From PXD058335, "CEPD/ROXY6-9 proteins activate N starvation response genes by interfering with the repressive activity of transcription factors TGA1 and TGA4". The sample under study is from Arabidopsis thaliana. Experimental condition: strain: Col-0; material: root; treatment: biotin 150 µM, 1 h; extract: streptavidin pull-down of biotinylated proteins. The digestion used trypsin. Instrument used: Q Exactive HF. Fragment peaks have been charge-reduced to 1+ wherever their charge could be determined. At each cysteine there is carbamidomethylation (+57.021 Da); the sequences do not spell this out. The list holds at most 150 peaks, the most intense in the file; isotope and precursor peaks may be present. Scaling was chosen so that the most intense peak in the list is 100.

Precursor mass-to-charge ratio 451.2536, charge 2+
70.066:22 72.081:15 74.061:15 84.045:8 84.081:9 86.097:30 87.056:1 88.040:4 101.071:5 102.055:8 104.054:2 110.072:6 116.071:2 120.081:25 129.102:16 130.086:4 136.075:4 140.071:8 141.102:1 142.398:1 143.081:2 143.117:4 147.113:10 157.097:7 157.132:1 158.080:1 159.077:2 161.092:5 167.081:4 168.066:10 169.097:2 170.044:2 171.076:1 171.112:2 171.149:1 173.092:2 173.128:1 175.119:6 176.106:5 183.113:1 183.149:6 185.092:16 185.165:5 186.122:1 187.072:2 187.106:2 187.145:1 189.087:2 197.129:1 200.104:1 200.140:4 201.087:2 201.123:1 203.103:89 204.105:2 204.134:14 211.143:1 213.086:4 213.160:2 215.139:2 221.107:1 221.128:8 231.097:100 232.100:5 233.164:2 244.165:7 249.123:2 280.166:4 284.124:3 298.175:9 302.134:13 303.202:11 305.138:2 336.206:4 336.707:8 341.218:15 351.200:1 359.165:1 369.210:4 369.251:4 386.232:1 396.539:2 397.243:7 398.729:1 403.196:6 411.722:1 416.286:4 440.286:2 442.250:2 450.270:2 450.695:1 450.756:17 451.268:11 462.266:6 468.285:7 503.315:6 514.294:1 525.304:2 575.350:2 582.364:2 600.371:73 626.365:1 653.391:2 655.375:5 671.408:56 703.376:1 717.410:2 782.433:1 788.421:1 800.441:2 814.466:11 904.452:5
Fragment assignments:
- y1, 147.11
- y2, 204.13
- y3, 303.20
- y4, 416.29
- y5, 503.32
- y6, 600.37
- y7, 671.41
- y7^2+, 336.21
- b2, 231.10
- b3, 302.13
- y1-H2O, 129.10
- y1-NH3, 130.09
- y2-H2O, 186.12
- y2-NH3, 187.11
- y6-H2O, 582.36
- y7-H2O, 653.39
- y8-H2O, 782.43
- b2-H2O, 213.09
- b3-H2O, 284.12
- a1, 74.06
- a2, 203.10
- precursor-H2O^2+, 442.25
- internal AP-CO, 141.10
- internal VG, 157.10
- internal PS-H2O, 167.08
- internal AP, 169.10
- internal EA-CO, 173.09
- internal SL-CO, 173.13
- internal SL-H2O, 183.11
- internal PS, 185.09
- internal LV-CO, 185.17
- internal EA, 201.09
- internal SL, 201.12
- internal LV, 213.16
- internal PSL-H2O, 280.17
- internal PSL, 298.18
- internal APSL, 369.21
- internal PSLV, 397.24
- imm. P, 70.07
- imm. V, 72.08
- imm. E-H2O, 84.05
- imm. K-NH3, 84.08
- imm. L/I, 86.10
- imm. E, 102.06
- a2 isotope, 204.11
- b2 isotope, 232.10
Candidate: TEAPSLVGK
Est. probability: 0.99
Modified residues: none
Elemental formula: C39H68N10O14
Precursor error: +1.1 ppm
Share of listed intensity explained: 70%
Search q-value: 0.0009
Neutral mass: 900.493 Da